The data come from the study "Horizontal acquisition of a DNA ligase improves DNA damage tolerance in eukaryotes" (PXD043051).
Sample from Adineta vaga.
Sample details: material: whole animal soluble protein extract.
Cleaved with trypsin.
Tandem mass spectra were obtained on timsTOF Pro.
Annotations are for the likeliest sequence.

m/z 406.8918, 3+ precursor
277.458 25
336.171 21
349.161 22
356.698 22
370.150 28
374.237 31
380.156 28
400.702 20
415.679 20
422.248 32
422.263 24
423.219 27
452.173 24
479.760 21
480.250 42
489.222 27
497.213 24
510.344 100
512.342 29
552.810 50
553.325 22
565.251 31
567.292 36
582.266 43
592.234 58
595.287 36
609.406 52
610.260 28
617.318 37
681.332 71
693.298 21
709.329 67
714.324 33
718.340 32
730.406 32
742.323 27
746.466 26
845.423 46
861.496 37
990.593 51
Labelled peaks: 510.344 -> y4, 609.406 -> y5, 746.466 -> y6, 861.496 -> y7, 552.810 -> y9^2, 610.260 -> b5, 709.329 -> b6, 422.248 -> y7-H2O^2, 582.266 -> a5, 681.332 -> a6, 489.222 -> internal DHVH
Possible peptides:
#1 NDKDHVHLLK: 99%
PTMs: none
Precursor mass error: +1.6 ppm
Share of listed intensity explained: 38%
Bonds covered: 5 of 9
Measured neutral mass: 1217.654 Da
Residues the ladder does not order: D2-K3, H7-K10